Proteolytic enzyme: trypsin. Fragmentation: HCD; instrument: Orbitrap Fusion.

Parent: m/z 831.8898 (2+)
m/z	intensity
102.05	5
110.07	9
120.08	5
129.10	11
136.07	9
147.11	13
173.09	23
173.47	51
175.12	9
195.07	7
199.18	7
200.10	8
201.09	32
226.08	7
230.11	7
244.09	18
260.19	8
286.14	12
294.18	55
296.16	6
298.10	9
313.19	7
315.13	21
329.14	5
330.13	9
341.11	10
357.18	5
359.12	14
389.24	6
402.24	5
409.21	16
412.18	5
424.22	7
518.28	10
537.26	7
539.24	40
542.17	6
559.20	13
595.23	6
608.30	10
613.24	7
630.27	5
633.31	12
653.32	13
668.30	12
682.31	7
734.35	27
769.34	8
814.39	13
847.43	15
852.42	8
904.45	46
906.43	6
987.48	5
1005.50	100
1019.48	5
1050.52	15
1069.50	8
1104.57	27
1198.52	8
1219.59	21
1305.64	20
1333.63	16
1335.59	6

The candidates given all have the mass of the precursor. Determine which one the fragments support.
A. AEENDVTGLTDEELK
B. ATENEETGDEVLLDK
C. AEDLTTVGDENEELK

Candidate A.

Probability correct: 0.99
Identified fragments: 147.11: y1, 260.19: y2, 389.24: y3, 518.28: y4, 633.31: y5, 734.35: y6, 847.43: y7, 424.22: y7++, 904.45: y8, 1005.50: y9, 1104.57: y10, 1219.59: y11, 1333.63: y12, 201.09: b2, 330.13: b3, 559.20: b5, 129.10: y1-H2O, 987.48: y9-H2O, 542.17: b5-NH3, 173.09: a2, 226.08: internal-EN-H2O, 244.09: internal-EN, 329.14: internal-NDV, 341.11: internal-END-H2O, 359.12: internal-END, 102.05: immonium E